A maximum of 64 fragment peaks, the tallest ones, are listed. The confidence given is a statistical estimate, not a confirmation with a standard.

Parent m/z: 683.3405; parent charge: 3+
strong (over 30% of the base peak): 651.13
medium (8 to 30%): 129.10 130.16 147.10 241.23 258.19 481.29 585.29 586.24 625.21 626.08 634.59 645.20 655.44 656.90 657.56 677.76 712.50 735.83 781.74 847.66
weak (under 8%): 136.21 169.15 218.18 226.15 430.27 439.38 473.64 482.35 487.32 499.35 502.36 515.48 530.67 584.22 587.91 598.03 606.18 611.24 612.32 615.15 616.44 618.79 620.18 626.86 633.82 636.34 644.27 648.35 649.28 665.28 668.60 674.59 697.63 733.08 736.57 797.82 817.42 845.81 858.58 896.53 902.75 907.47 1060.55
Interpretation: TRPGS(ph)PQALGGPHGPAPATAK (70%); or T(ph)RPGSPQALGGPHGPAPATAK (25%)
These differ only in where the modification sits.
Protein match: Caskin-1 (CASKIN1, Q8WXD9); Position in protein: 783-803; Organism: Homo sapiens; Observed mass: 2047.000 Da
Marked peaks (first sequence): y1 147.10; y2 218.18; y5 487.32; y7 655.44; y8 712.50; y11++ 502.36; y12 1060.55; y16++ 735.83; y18++ 847.66; b2 258.19; b16++ 781.74; y1-H2O 129.10; b5-H3PO4 481.29; b20-H3PO4++ 902.75; b5-H3PO4++ or b2-NH3 241.23; precursor-H3PO4+++ 651.13; b5-H3PO4 iso1 482.35

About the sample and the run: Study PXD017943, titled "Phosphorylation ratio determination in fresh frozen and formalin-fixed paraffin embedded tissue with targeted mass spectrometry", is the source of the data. Species sampled: Homo sapiens. The data come from Orbitrap Fusion Lumos. Low-resolution MS/MS; allow 0.5 m/z on fragment masses.